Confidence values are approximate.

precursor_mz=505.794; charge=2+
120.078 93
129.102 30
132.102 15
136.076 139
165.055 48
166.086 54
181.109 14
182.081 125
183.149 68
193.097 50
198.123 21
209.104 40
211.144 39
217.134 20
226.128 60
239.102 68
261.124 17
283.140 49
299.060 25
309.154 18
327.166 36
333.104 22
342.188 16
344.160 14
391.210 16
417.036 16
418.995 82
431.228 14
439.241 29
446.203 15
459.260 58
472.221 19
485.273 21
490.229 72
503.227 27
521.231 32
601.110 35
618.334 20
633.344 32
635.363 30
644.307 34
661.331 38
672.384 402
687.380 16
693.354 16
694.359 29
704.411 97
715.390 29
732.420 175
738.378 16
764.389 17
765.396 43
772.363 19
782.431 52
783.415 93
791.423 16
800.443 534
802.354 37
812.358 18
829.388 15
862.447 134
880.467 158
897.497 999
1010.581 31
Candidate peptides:
1. LPQGRPPVF (firm, 99%)
Elemental formula: C48H75N13O11; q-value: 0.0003; Source protein: Protein argonaute-2 (AGO2, Q9UKV8); Observed mass: 1009.573 Da; Residues whose order the peaks leave open: G4-R5, P6-V8
Peak identities: 166.09 is y1, 183.15 is a2, 211.14 is b2, 283.14 is PQG internal, 342.19 is QGR internal, 439.24 is PQGR internal, 459.26 is y4, 633.34 is PQGRPP internal, 672.38 is y6, 783.42 is y7-NH3, 800.44 is y7, 880.47 is y8-NH3, 897.50 is y8, 1010.58 is precursor
Another precursor seems to contribute: YPTQPGQGY (2+), giving 182.08 is y1, 239.10 is y2, 261.12 is b2, 490.23 is b4, 644.31 is b6, 772.36 is b7, 829.39 is b8

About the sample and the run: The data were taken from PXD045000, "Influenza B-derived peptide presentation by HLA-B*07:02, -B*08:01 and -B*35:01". The sample material stems from Homo sapiens. The sample: strain: C1R.B*35:01; material: B-lymphoblastoid cells; genotype: transfected with HLA-B*35:01; treatment: uninfected; extract: HLA class I peptides immunopurified with W6/32 antibody; fraction: pool 8. No protease was used to prepare these peptides. Instrument for these spectra: Q Exactive.